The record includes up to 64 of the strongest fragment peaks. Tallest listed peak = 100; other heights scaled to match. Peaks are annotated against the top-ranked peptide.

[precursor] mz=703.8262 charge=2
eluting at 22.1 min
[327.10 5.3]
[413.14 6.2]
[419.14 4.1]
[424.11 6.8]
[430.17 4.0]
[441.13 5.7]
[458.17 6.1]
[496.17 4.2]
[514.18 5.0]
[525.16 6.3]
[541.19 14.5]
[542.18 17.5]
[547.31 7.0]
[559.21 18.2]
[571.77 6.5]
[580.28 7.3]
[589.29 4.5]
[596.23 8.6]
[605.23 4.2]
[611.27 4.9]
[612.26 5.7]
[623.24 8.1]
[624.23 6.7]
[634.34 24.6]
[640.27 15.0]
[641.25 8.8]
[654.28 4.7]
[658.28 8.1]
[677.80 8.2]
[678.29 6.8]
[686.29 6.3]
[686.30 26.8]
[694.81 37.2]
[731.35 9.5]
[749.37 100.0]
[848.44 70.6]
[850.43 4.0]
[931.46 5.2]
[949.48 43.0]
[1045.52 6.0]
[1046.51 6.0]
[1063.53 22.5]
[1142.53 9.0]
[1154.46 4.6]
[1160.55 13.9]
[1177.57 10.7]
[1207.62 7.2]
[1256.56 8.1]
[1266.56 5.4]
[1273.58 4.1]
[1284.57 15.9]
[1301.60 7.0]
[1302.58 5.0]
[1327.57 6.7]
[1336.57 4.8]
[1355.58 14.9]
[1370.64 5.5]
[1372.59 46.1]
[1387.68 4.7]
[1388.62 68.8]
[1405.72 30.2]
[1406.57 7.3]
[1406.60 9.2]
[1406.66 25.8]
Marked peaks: {"y7": 749.37, "y8": 848.44, "y9": 949.48, "precursor-H2O++": 694.81, "y6": 634.34, "y10": 1063.53, "b5": 559.21, "b5-NH3": 542.18, "b6-H2O": 640.27, "b5-H2O": 541.19, "y11-NH3": 1160.55, "y11": 1177.57, "y7-H2O": 731.35, "b6-NH3": 641.25, "b6": 658.28, "y11-H2O++": 580.28, "y5": 547.31, "b4": 458.17, "y10-NH3": 1046.51, "y10-H2O": 1045.52, "b4-NH3": 441.13, "b3-NH3": 327.10, "y9-H2O": 931.46, "y11++": 589.29, "int DSDT": 419.14, "a4": 430.17}
Match: DNNNTVDSDTIAK 0.99
Molecular formula: C55H91N17O26
Calculated mass: 1405.6321 Da
Mass error: +4.1 ppm
Matched intensity: 53%
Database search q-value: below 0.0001
Protein match: DUF1735 domain-containing protein (D1632_04395, A0A3M7LEB5)
Location: 24-36
Residues the ladder does not order: D1-N2, D9-K13

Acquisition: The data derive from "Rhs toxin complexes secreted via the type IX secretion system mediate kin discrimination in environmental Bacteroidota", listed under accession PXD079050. Sample source (organism): Chryseobacterium nematophagum. Experimental condition: material: culture supernatant (secreted proteins); time: overnight culture; extract: TCA precipitation. Digestion enzyme: trypsin. Instrument | timsTOF HT.